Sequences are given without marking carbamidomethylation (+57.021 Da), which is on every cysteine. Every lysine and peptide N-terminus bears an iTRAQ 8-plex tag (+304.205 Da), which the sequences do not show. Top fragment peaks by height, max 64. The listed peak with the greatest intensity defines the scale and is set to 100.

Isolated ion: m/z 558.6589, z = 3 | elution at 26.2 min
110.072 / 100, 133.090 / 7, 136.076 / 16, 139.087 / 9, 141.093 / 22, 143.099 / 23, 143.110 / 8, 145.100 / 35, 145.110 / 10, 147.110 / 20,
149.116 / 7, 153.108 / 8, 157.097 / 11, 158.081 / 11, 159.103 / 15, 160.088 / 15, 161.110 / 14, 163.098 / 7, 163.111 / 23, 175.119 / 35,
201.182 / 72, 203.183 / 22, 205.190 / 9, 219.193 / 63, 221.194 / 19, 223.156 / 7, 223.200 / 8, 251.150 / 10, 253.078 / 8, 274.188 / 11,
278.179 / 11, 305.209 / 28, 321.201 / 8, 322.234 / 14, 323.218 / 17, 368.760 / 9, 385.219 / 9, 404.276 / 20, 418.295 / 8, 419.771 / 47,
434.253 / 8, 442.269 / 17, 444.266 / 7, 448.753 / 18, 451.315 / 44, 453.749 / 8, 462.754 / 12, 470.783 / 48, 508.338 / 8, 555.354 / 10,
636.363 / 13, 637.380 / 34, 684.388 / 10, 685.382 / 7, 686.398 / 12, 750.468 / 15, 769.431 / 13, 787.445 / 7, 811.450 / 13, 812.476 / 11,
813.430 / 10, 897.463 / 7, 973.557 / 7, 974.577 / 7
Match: HLMTHLGEK (very strong, 99%)
Calculated mass: 1672.9544 Da | Share of listed intensity explained: 26% | Backbone bonds with an ion: 7 of 8 | Residues whose order the peaks leave open: G7-E8
Fragment matches: Imm-H 110.072; y1 451.315; y3 637.380; b1 442.269; y4 750.468; b4-H2O 769.431; b3 686.398; b5++ 462.754; b2++ 278.179; b2 555.354; b4-H2O++ 385.219; b5-H2O++ 453.749; b4 787.445; y5++ 444.266

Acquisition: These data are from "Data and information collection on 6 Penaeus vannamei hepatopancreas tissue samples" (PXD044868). The biological material was derived from Penaeus vannamei. The sample: material: hepatopancreas; treatment: white spot syndrome virus infection; time: 12 h post infection. Digestion: trypsin. Measurements were performed with Q Exactive HF as the instrument.